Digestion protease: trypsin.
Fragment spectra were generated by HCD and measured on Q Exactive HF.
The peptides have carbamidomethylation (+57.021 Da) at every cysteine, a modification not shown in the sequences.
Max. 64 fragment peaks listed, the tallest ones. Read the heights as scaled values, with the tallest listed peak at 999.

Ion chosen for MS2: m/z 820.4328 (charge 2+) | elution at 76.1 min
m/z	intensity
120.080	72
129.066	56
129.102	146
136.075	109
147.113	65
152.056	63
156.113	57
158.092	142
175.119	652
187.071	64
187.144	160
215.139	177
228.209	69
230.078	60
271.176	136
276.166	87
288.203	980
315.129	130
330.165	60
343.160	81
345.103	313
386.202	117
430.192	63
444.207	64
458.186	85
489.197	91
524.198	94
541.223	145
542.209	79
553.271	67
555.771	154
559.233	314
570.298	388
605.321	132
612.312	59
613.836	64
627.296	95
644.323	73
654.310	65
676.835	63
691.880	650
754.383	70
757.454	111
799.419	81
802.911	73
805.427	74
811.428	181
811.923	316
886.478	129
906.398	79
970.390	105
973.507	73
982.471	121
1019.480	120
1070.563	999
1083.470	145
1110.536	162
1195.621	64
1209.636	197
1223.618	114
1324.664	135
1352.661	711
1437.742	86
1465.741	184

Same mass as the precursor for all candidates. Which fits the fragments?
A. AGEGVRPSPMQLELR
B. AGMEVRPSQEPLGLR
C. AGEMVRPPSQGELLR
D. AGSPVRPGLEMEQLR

Candidate A. b and y ions matched to peaks: 19 for A, 7 for B, 10 for C and 6 for D.

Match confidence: 0.99
Ion assignments: 1070.563: y9+, 288.203: y2+, 1352.661: b13+, 175.119: y1+, 691.880: y12++, 570.298: b6+, 811.923: precursor-NH3++, 1209.636: y10-NH3+, 1465.741: b14+, 811.428: precursor-H2O++, 1110.536: b11+, 555.771: b11++, 158.092: y1-NH3+, 271.176: y2-NH3+, 1324.664: a13+, 605.321: y10-NH3++, 315.129: b4+, 886.478: y7+, 982.471: b10+, 1223.618: b12+, 1437.742: a14+, 343.160: GEGV internal, 973.507: y8+, 754.383: b8+, 553.271: b6-NH3+, 1195.621: a12+, 613.836: y10++, 187.071: GE internal, 676.835: b13++, 612.312: b12++, 129.066: b2+